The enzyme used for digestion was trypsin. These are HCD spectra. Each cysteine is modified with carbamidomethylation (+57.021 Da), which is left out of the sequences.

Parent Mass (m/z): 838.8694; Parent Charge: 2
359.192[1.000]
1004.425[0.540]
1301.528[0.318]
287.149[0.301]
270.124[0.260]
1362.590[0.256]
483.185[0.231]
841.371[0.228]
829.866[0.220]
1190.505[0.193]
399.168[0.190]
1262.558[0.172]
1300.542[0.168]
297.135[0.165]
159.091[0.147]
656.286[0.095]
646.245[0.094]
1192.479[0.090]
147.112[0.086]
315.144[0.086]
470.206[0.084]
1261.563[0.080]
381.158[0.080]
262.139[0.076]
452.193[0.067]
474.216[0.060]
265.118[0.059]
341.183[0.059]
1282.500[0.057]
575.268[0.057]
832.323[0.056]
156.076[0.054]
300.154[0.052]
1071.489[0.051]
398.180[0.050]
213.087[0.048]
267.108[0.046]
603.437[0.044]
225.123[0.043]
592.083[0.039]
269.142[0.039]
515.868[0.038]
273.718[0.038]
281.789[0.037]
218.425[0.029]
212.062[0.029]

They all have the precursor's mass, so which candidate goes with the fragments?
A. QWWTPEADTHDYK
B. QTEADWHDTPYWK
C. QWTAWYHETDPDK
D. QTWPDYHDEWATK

C. Count the b and y ions that match: 3 for A, 1 for B, 11 for C and 2 for D.

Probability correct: 0.99
Explained peaks: 359.19 -> y3, 1004.43 -> y8, 1301.53 -> b10-NH3, 287.15 -> a2, 1362.59 -> y11, 483.19 -> internal HETD, 841.37 -> y7, 829.87 -> p-H2O 2+, 1190.51 -> y9, 399.17 -> b3-NH3, 1300.54 -> b10-H2O, 297.14 -> b2-H2O, 159.09 -> immonium W, 656.29 -> b5-NH3, 147.11 -> y1, 315.14 -> b2, 470.21 -> b4-NH3, 1261.56 -> y10, 262.14 -> y2, 474.22 -> y4, 341.18 -> y3-H2O, 575.27 -> y5, 398.18 -> b3-H2O, 213.09 -> internal DP, 267.11 -> internal HE